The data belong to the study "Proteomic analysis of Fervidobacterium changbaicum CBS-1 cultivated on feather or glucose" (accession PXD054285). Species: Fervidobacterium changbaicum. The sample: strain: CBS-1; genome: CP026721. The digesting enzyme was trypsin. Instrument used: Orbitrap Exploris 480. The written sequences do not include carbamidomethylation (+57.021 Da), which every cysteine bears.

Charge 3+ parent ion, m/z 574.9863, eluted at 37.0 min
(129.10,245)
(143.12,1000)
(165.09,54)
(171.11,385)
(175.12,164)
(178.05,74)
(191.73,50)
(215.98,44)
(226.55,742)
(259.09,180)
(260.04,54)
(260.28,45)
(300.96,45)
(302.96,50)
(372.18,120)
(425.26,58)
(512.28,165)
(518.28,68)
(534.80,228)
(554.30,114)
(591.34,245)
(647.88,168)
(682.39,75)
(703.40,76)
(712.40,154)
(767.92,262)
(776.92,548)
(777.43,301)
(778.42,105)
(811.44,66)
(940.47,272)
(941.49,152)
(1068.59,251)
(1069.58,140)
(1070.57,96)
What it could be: {"AVEEIIKEEKEHLR": 0.99}
Elemental formula: C75H127N21O25 | Theoretical neutral mass: 1721.9312 Da | Precursor error: +3.4 ppm | Matched intensity: 68% | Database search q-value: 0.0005 | Observed mass: 1721.937 Da
Ion assignments: 175.12 = y1 | 425.26 = y3 | 554.30 = y4 | 682.39 = y5 | 811.44 = y6 | 940.47 = y7 | 1068.59 = y8 | 534.80 = y8²⁺ | 591.34 = y9²⁺ | 647.88 = y10²⁺ | 712.40 = y11²⁺ | 776.92 = y12²⁺ | 518.28 = y12³⁺ | 171.11 = b2 | 703.40 = y11-H2O²⁺ | 767.92 = y12-H2O²⁺ | 512.28 = b9-H2O²⁺ | 143.12 = a2 | 259.09 = internal EE | 372.18 = internal EEI